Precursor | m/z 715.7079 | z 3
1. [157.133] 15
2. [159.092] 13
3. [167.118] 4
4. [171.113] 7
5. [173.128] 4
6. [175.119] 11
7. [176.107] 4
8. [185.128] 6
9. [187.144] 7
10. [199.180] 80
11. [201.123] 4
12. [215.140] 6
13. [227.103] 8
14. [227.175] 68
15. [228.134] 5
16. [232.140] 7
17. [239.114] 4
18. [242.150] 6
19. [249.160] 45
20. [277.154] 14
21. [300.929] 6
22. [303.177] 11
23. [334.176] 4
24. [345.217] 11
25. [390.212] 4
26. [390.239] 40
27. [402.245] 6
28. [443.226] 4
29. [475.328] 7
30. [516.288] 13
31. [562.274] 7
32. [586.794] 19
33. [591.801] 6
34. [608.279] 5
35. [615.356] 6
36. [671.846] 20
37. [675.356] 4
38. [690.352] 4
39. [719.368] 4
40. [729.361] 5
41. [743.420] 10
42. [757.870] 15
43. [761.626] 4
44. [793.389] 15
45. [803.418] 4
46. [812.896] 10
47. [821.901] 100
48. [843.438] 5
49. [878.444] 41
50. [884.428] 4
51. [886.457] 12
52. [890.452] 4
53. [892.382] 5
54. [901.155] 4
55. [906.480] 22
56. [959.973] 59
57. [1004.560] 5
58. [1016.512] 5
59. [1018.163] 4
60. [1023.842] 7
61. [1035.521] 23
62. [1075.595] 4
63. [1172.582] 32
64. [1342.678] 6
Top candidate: LLYIGAGDGIHEYQVNVAGR (0.99)
Cleavages seen: 18 of 19 | Precursor neutral mass: 2144.102 Da | Residues whose order the peaks leave open: G9-I10
Peak annotations:
1. [157.133] 15 "?"
2. [159.092] 13 "?"
3. [167.118] 4 "?"
4. [171.113] 7 "IG internal"
5. [173.128] 4 "?"
6. [175.119] 11 "y1+"
7. [176.107] 4 "?"
8. [185.128] 6 "?"
9. [187.144] 7 "?"
10. [199.180] 80 "a2+"
11. [201.123] 4 "?"
12. [215.140] 6 "?"
13. [227.103] 8 "?"
14. [227.175] 68 "b2+"
15. [228.134] 5 "QV internal"
16. [232.140] 7 "y2+"
17. [239.114] 4 "?"
18. [242.150] 6 "IGA internal"
19. [249.160] 45 "LY-CO internal"
20. [277.154] 14 "LY internal"
21. [300.929] 6 "?"
22. [303.177] 11 "y3+"
23. [334.176] 4 "YIG internal"
24. [345.217] 11 "?"
25. [390.212] 4 "?"
26. [390.239] 40 "b3+"
27. [402.245] 6 "y4+"
28. [443.226] 4 "?"
29. [475.328] 7 "?"
30. [516.288] 13 "y5+"
31. [562.274] 7 "?"
32. [586.794] 19 "y10++"
33. [591.801] 6 "?"
34. [608.279] 5 "?"
35. [615.356] 6 "y6+"
36. [671.846] 20 "y12++"
37. [675.356] 4 "?"
38. [690.352] 4 "?"
39. [719.368] 4 "?"
40. [729.361] 5 "y13++"
41. [743.420] 10 "y7+"
42. [757.870] 15 "y14++"
43. [761.626] 4 "?"
44. [793.389] 15 "y15++"
45. [803.418] 4 "?"
46. [812.896] 10 "y16-H2O++"
47. [821.901] 100 "y16++"
48. [843.438] 5 "?"
49. [878.444] 41 "y17++"
50. [884.428] 4 "?"
51. [886.457] 12 "?"
52. [890.452] 4 "?"
53. [892.382] 5 "?"
54. [901.155] 4 "?"
55. [906.480] 22 "y8+"
56. [959.973] 59 "y18++"
57. [1004.560] 5 "?"
58. [1016.512] 5 "y19++"
59. [1018.163] 4 "?"
60. [1023.842] 7 "?"
61. [1035.521] 23 "y9+"
62. [1075.595] 4 "?"
63. [1172.582] 32 "y10+"
64. [1342.678] 6 "y12+"

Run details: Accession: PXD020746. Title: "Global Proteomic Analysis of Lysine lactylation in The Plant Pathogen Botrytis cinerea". The sample: organism: Botrytis cinerea; strain: B05.10; material: mycelium; genotype: wild type; medium: YEPD; extract: anti-lactyllysine enriched tryptic peptides. Enzyme used for proteolysis: trypsin. Measured on Q Exactive HF (HCD).